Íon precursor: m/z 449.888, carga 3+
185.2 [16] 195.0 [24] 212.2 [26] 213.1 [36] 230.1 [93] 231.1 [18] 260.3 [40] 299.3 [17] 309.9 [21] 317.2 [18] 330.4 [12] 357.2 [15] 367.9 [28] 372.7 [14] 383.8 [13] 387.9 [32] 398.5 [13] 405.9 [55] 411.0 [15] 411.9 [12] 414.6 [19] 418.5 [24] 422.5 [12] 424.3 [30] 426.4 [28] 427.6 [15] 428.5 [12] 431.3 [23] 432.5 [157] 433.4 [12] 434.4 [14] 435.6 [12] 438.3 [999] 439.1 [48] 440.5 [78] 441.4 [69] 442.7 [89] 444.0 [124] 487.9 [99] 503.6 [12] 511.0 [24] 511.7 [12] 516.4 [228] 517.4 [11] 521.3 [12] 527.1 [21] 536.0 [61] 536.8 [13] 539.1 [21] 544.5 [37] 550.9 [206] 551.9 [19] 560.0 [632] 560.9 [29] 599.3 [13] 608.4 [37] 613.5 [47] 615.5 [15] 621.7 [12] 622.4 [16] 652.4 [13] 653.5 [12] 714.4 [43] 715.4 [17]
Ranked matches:
1. DNSGSIDRNELK	99%
Calculated monoisotopic mass: 1346.6426 Da
Explained intensity: 35%
Bonds covered: 5 of 11
Precursor neutral mass: 1346.642 Da
Order not shown by the fragments: D1-N2, S5-I6, D7-E10, L11-K12
Assigned peaks:
260.3,y2
387.9,y6(2+)
487.9,y8(2+)
516.4,y9(2+)
560.0,y10(2+)
230.1,b2
550.9,y10-H2O(2+)
212.2,b2-H2O
213.1,b2-NH3

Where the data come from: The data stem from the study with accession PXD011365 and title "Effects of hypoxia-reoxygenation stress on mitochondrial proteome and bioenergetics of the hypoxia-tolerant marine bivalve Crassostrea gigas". Material from Magallana gigas was analysed. Protease: trypsin. Fragment masses are of low resolution, good to about 0.5 m/z.